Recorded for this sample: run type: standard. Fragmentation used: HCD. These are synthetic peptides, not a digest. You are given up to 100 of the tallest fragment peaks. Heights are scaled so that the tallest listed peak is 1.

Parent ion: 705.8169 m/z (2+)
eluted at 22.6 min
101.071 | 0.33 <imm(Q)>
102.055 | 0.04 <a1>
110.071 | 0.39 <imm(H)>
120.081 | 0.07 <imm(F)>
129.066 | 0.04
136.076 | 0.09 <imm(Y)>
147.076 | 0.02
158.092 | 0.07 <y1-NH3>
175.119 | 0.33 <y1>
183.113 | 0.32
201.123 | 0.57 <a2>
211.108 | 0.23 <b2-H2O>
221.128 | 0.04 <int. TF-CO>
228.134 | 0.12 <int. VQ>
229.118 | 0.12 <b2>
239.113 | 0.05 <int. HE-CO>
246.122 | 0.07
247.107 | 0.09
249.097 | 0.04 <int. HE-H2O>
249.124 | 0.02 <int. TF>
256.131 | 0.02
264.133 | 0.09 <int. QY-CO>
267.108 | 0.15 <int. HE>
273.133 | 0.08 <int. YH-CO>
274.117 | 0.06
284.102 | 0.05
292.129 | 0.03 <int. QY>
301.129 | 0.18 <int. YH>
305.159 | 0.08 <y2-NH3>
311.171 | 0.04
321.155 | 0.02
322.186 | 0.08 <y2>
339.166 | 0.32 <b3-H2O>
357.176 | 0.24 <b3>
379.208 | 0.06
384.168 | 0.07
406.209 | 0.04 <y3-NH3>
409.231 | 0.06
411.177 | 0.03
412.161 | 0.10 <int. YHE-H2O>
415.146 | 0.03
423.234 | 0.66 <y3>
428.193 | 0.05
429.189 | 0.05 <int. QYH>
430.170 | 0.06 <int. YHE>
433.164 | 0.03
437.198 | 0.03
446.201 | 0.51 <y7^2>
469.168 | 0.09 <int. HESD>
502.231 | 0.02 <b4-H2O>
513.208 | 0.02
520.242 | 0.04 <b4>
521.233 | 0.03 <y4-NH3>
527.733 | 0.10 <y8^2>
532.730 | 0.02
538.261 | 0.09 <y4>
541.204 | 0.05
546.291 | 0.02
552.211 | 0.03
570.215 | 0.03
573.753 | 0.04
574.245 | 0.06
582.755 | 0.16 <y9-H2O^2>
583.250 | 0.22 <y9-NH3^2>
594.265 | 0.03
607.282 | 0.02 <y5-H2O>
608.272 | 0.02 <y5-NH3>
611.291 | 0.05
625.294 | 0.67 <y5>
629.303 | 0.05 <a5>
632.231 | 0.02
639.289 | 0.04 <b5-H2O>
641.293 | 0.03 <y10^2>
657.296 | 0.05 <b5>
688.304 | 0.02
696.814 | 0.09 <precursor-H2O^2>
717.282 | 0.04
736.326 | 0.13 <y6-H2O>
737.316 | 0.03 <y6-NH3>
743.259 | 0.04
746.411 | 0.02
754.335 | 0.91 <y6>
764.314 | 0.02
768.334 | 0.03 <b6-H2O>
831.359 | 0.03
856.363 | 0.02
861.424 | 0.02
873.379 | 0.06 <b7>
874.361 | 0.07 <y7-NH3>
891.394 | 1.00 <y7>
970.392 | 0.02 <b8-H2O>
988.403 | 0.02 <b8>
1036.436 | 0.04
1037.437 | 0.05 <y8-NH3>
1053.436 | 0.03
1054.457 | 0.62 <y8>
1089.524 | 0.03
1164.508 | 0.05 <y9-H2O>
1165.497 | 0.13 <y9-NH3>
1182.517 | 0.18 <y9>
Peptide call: EVQYHESDTFR - firm, 99%
PTMs: none; Elemental formula: C61H87N17O22; Calculated monoisotopic mass: 1409.6212 Da; Error: -1.4 ppm; Backbone bonds with an ion: 10 of 10; Observed mass: 1409.619 Da